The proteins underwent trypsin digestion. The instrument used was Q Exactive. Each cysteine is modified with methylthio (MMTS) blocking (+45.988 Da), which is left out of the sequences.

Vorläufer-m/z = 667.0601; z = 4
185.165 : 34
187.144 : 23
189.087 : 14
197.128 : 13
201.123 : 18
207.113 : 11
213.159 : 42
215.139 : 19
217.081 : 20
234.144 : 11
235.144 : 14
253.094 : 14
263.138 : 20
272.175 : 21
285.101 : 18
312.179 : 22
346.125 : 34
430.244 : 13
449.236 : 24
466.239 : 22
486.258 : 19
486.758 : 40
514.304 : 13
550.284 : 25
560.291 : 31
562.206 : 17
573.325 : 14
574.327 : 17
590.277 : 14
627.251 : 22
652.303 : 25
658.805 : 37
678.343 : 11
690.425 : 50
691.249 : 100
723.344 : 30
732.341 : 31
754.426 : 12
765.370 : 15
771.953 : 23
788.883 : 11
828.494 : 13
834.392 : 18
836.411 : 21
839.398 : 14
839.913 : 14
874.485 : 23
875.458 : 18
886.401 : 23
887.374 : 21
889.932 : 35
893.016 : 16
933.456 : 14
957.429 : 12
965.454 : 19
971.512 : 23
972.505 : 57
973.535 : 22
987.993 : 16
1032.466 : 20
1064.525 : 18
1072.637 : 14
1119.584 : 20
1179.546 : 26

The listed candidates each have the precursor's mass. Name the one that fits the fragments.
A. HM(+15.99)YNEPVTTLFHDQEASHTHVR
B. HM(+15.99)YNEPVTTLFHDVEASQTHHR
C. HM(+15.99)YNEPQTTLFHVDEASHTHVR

Choice B, HM(+15.99)YNEPVTTLFHDVEASQTHHR.

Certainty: 99%
Fragment annotation: 691.249 b5 | 658.805 y11(2+) | 889.932 y15(2+) | 346.125 b5(2+) | 732.341 y12(2+) | 1179.546 y10 | 550.284 y4 | 449.236 y3 | 312.179 y2 | 627.251 b5-CH4SO | 836.411 y7 | 887.374 b7 | 965.454 y8 | 1064.525 y9 | 285.101 b2 | 562.206 b4 | 987.993 y17(2+) | 765.370 y6 | 590.277 y10(2+) | 678.343 y5 | 788.883 y13(2+)